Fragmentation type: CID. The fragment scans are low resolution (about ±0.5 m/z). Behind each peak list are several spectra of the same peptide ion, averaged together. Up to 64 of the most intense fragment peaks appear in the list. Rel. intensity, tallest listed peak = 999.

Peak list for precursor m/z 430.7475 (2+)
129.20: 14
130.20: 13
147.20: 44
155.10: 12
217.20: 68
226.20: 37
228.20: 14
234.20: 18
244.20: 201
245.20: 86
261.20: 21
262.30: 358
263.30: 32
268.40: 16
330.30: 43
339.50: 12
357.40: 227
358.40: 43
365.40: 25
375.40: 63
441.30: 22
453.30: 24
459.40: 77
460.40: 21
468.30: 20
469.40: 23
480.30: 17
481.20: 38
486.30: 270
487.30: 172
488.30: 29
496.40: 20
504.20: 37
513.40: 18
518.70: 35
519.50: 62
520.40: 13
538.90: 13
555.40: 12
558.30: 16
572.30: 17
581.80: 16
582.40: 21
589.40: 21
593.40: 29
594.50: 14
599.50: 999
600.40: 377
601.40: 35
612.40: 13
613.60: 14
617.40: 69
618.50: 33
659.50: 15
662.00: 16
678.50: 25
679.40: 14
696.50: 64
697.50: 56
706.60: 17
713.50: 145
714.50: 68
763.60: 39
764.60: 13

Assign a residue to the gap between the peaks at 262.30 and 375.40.
The spacing of 113.10 matches leucine or isoleucine (L/I), whose residue mass is 113.08.

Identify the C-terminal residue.
The residue is lysine (K).

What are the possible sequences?
1. FNLELPK - 99%

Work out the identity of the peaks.
y1 at 147.20, y2-H2O at 226.20, y2 or b2-H2O at 244.20, b2 at 262.30, y3 or y6^2+ at 357.40, b3 at 375.40, y4-H2O at 468.30, y4-NH3 at 469.40, y4 or b4-H2O at 486.30, y5-NH3 at 582.40, a5 at 589.40, y5 at 599.50, y5 isotope at 600.40, b5 at 617.40, b5 isotope at 618.50, y6 at 713.50, b6 at 714.50

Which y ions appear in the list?
y1, y5 and y6.

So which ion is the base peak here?
The peak at m/z 599.50 is the ion y5, which here means the last 5 residues (LELPK), charge 1+.

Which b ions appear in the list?
b2, b3, b5 and b6.